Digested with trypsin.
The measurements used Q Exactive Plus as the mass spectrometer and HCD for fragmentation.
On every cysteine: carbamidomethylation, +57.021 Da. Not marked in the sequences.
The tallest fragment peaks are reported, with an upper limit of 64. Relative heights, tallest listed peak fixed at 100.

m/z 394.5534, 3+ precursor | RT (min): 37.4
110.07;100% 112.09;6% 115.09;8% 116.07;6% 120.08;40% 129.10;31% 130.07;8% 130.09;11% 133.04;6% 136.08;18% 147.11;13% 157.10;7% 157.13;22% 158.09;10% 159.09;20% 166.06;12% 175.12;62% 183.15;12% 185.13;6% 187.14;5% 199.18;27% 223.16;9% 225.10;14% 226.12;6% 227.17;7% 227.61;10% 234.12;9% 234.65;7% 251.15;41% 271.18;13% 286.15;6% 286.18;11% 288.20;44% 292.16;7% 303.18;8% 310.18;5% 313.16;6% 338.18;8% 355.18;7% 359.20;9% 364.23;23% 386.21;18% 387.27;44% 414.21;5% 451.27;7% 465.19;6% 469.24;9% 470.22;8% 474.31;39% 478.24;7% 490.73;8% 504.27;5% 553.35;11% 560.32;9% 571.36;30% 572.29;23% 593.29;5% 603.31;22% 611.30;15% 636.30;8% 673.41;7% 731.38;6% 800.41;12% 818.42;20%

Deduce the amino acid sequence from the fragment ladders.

The precursor at m/z 394.5534, charge 3+, has a neutral mass of 1180.638 Da.

y-ion ladder, read starting at the C-terminus, from H2O plus a proton (19.018):
y1 175.12: +156.10 = R
y2 288.20: +113.08 = L/I
y3 387.27: +99.07 = V
y4 474.31: +87.04 = S
y5 571.36: +97.05 = P
y6 731.38: +160.02 = C(+57.02)
y7 818.42: +87.04 = S
Delta mass, final y ion to intact peptide (MH+): 363.23 = a gap of unknown composition

b ladder, read from the N-terminal end, beginning with a proton (1.007):
b2 227.17: +226.16 = a mass that would fit L/I + L/I
b3 364.23: +137.06 = H
b4 451.27: +87.04 = S
b5 611.30: +160.03 = C(+57.02)

These steps get as far as [226.16 Da]HSCPSVLR, leaving the gaps open. Mass does not tell L from I, so L stands for either.

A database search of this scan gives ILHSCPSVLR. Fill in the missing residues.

226.16: IL, 226.168 by calculation
The whole peptide comes to 1180.639 Da, against 1180.638 measured.

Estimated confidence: very strong
Fragment annotation: 175.12 (y1+), 288.20 (y2+), 387.27 (y3+), 474.31 (y4+), 571.36 (y5+), 286.18 (y5++), 731.38 (y6+), 818.42 (y7+), 478.24 (y8++), 227.17 (b2+), 364.23 (b3+), 451.27 (b4+), 611.30 (b5+), 504.27 (b9++), 158.09 (y1-NH3+), 271.18 (y2-NH3+), 553.35 (y5-H2O+), 800.41 (y7-H2O+), 469.24 (y8-H2O++), 593.29 (b5-H2O+), 199.18 (a2+), 223.16 (int LH-CO), 225.10 (int HS), 251.15 (int LH), 338.18 (int LHS), 110.07 (imm. H), 112.09 (imm. R-NH3), 133.04 (imm. C(cam))